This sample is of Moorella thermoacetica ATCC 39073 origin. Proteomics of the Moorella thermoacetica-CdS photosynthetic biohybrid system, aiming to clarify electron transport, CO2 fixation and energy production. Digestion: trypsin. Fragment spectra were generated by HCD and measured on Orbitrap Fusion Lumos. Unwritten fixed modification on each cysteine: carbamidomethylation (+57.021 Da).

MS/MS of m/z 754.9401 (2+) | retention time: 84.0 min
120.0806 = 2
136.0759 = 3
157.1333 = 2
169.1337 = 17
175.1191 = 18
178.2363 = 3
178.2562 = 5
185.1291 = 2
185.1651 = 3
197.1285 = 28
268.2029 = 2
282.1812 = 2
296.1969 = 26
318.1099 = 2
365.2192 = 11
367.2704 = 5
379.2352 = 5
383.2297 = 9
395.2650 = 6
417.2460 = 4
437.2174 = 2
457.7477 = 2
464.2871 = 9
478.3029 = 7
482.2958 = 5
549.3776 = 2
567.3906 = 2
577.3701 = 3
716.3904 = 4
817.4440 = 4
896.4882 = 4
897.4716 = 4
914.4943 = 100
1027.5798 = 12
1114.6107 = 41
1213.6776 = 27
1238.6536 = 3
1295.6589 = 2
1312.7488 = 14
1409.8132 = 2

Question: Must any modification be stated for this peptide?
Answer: No modification to report.

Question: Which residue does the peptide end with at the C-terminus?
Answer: It is arginine (R).

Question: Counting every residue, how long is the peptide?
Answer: Residue count: 14.

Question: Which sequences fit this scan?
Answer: VPVVSIPTGIELER
Match confidence: secure

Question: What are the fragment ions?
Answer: a2 169.13 | y1 175.12 | b2 197.13 | a3 268.20 | b3 296.20 | a4 367.27 | internal-PVVS 383.23 | b4 395.27 | y3 417.25 | y8(2+) 457.75 | b5-H2O 464.29 | b5 482.30 | b6-H2O 577.37 | y6 716.39 | y7 817.44 | y8-H2O 896.49 | y8-NH3 897.47 | y8 914.49 | y9 1027.58 | y10 1114.61 | y11 1213.68 | y12 1312.75

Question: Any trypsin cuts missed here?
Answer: None present.

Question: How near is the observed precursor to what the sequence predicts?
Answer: Calculation gives m/z 754.9378, hence an error of +3.1 ppm.